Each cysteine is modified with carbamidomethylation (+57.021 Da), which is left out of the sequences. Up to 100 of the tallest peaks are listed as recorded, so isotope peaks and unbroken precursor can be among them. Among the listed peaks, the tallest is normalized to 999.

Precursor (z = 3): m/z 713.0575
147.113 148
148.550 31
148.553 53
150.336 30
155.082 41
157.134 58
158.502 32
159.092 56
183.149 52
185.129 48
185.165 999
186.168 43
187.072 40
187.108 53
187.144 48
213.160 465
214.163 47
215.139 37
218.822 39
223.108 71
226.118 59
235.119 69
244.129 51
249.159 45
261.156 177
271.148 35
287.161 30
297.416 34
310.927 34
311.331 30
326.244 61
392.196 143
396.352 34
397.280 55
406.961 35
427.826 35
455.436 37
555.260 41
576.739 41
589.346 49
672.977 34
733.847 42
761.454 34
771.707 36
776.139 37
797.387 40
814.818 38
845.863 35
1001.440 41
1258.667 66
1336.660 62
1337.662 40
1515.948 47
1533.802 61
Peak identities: 147.11 is y1, 261.16 is y2, 392.20 is y3, 555.26 is y4, 797.39 is y6, 1336.66 is y11, 213.16 is b2, 326.24 is b3, 397.28 is b4, 244.13 is y2-NH3, 185.17 is a2, 155.08 is int GP, 157.13 is int IA-CO, 185.13 is int IA, 235.12 is int PH, 186.17 is a2 M+1, 214.16 is b2 M+1, 1337.66 is y11 M+1
Call: LVIALGPHPMTPLELYMNK
How sure: 99%
Mods: none
Formula: C99H161N23O25S2
Precursor error: +1.5 ppm
Matched intensity: 63%
Backbone bonds with an ion: 9 of 18
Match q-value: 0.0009

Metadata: Enzyme used for proteolysis: trypsin. Note that the instrument was Q Exactive.